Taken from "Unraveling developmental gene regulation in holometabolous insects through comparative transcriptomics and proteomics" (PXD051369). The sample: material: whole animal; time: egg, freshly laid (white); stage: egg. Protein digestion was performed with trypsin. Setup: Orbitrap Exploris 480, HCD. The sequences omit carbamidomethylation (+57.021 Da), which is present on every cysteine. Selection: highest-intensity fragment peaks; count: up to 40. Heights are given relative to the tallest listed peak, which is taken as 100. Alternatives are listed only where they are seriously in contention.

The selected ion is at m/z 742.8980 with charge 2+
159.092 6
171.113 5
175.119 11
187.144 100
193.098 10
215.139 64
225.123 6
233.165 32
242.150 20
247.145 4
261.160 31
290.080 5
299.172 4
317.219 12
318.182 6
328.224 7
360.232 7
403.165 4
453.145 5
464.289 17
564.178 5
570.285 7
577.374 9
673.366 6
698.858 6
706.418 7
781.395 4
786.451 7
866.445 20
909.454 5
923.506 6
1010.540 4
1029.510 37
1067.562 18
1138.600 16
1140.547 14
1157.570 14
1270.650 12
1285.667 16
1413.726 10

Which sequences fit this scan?
TLLQYCELFGIK [very high]

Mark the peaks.
171.113 GI internal, 187.144 a2, 215.139 b2, 242.150 LQ internal, 290.080 CE internal, 317.219 y3, 318.182 LFG internal, 328.224 b3, 403.165 CEL internal, 453.145 YCE internal, 464.289 y4, 570.285 y9-H2O(2+), 577.374 y5, 706.418 y6, 866.445 y7, 1029.510 y8, 1140.547 y9-NH3, 1157.570 y9, 1270.650 y10
Probably co-isolated: LFVALTGIQFAGSHLQELQR, 3+, precursor 743.41. Ions: 175.119 y1, 261.160 b2, 360.232 b3, 673.366 y5, 786.451 y6, 923.506 y7, 1010.540 y8, 1067.562 y9, 1138.600 y10, 1285.667 y11, 1413.726 y12